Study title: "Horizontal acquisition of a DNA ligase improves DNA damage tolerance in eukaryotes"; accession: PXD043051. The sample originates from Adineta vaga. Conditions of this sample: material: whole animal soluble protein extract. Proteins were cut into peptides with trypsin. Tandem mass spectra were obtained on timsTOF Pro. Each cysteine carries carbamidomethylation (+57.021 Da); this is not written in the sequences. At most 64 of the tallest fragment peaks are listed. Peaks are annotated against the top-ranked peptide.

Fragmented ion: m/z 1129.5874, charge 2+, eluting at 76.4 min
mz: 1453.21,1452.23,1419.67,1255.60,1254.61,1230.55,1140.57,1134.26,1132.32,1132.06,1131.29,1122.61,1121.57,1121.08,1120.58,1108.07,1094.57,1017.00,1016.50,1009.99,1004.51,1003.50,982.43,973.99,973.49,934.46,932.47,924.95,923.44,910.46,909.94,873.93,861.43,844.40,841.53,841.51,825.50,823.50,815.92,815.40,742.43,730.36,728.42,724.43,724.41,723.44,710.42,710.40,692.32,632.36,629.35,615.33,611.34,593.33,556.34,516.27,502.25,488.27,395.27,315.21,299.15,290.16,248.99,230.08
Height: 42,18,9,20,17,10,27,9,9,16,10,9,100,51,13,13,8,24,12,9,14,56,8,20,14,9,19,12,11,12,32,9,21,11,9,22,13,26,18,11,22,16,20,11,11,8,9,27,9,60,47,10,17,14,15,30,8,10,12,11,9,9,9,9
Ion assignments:
395.27 → b4-H2O
611.34 → b6-H2O
615.33 → y5-NH3
629.35 → b6
632.36 → y5
724.43 → b7-H2O
730.36 → y6-NH3
742.43 → b7
823.50 → b8-H2O
841.51 → b8
844.40 → y7-NH3
861.43 → y7
923.44 → y16^2
932.47 → y8
1003.50 → y9
1016.50 → y18^2
1017.00 → y18^2 isotope
1120.58 → precursor-H2O^2
1121.08 → precursor-NH3^2
1121.57 → precursor-NH3^2 isotope
1140.57 → y10
1254.61 → y11
Peptide call: ILSVTDLVYNHAANDCALLR, probability 99%
Mods: only the fixed ones | Chemical formula: C98H160N28O31S | Theoretical neutral mass: 2257.1525 Da | Mass error: +3.4 ppm | Cleavages seen: 11 of 19 | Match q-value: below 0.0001 | Order not fixed by the main ion series: S3-V4, T5-D6, N14-D15, C16-R20